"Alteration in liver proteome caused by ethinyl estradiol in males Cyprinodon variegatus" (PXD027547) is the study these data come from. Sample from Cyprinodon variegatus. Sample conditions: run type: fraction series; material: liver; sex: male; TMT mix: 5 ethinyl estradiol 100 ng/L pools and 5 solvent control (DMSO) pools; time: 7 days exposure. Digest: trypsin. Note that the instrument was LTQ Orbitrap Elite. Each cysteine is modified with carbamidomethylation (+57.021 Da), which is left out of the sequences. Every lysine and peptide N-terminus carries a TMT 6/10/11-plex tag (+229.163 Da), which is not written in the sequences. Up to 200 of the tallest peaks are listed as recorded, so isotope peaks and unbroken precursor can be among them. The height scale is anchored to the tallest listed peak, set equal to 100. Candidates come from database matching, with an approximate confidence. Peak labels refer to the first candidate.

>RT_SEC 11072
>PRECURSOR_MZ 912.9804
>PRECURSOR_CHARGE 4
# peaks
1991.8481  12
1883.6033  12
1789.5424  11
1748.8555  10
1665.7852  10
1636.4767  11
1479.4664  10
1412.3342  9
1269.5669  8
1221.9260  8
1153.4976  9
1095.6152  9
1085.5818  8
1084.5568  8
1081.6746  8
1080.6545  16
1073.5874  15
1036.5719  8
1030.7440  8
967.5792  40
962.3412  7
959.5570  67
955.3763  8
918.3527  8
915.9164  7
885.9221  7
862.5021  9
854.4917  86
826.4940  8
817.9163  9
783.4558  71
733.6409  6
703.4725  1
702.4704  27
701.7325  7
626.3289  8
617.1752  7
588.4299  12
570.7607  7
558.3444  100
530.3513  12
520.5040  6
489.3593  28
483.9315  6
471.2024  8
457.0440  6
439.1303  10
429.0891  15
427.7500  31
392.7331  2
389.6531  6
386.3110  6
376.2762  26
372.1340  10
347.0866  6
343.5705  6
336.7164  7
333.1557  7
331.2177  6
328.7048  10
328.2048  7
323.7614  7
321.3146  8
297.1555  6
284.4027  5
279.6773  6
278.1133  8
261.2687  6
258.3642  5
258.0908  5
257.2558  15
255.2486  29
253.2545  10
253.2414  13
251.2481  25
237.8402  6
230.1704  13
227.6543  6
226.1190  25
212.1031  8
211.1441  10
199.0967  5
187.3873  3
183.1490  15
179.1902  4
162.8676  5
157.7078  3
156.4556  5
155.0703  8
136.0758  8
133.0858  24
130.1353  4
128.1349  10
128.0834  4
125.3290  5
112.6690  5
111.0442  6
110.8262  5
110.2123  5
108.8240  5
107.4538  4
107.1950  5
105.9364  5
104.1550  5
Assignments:
mz,ion
376.2762,y1 +K
489.3593,y2 +L
588.4299,y3 +V
702.4704,y4 +N
862.5021,y5 +C
959.5570,y6 +P
1073.5874,y7 +N
331.2177,b1 +T
558.3444,b3 +NL
783.4558,b5 +PQ
854.4917,b6 +A
967.5792,b7 +L
1080.6545,b8 +L
530.3513,a3
826.4940,a6
183.1490,int(LP-CO)
211.1441,int(LP)
212.1031,int(NP)
226.1190,int(PQ)
258.0908,int(PC)
278.1133,int(NY)
297.1555,int(PQA)
333.1557,int(FGQ)
372.1340,int(NPC)
439.1303,int(YDC)
471.2024,int(VNPC)
136.0758,immonium Y
230.1704,tag ion
128.1349,reporter
130.1353,reporter
703.4725,y4 isotope
Top hit: TNLPQALLNYDCSNPIFGQTVNPCNVLK
Confidence in the match: probable, 90%
PTMs: only the fixed ones
Elemental formula: C155[13C]8H260N40[15N]2O48S2
Monoisotopic mass: 3647.8846 Da
Share of listed intensity explained: 53%
Bonds covered: 13 of 27
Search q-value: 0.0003
Species: Cyprinodon variegatus
Neutral mass: 3647.892 Da
Residues the ladder does not order: N2-L3, P4-Q5, N9-V21